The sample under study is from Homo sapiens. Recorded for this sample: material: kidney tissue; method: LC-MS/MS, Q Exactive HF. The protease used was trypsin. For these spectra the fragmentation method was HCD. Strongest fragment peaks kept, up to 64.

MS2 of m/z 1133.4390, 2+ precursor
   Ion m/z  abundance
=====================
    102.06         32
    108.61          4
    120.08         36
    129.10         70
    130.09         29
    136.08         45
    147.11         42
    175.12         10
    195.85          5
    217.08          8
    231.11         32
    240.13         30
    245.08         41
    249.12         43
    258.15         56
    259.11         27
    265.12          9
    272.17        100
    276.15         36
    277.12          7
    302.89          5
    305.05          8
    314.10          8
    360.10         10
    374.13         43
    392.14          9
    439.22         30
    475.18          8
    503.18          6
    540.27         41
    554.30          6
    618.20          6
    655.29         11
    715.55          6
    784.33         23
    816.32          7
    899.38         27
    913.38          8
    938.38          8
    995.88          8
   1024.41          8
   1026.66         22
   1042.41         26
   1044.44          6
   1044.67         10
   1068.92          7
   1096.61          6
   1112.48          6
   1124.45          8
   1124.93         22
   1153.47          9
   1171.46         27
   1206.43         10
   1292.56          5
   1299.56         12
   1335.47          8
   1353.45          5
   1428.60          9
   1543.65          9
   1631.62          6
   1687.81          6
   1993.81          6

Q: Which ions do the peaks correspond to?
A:
102.06 → a1
120.08 → imm F
129.10 → y1-H2O
130.09 → y1-NH3
136.08 → imm Y
147.11 → y1
217.08 → internal DT
245.08 → internal DE
249.12 → a2
258.15 → y2-H2O
259.11 → b2-H2O
265.12 → internal TY
276.15 → y2
277.12 → b2
360.10 → internal DED
374.13 → b3-H2O
392.14 → b3
439.22 → y3
503.18 → b4-H2O
540.27 → y4
618.20 → b5-H2O
655.29 → y5
784.33 → y6
913.38 → y7
1024.41 → y8-H2O
1042.41 → y8
1068.92 → y17++
1124.93 → p-NH3++
1153.47 → y9-H2O
1171.46 → y9
1206.43 → b10-H2O
1299.56 → y10
1335.47 → b11-H2O
1428.60 → y11
1543.65 → y12

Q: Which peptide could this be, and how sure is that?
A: EFDEDSDEKEEEEDTYEK
Confidence: 99%

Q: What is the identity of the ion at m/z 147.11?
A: m/z 147.11 is assigned as y1, that is, the last residue (K), charge 1+.

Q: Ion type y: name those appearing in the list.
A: y1, y2, y3, y4, y5, y6, y7, y8, y9, y10, y11, y12 and y17.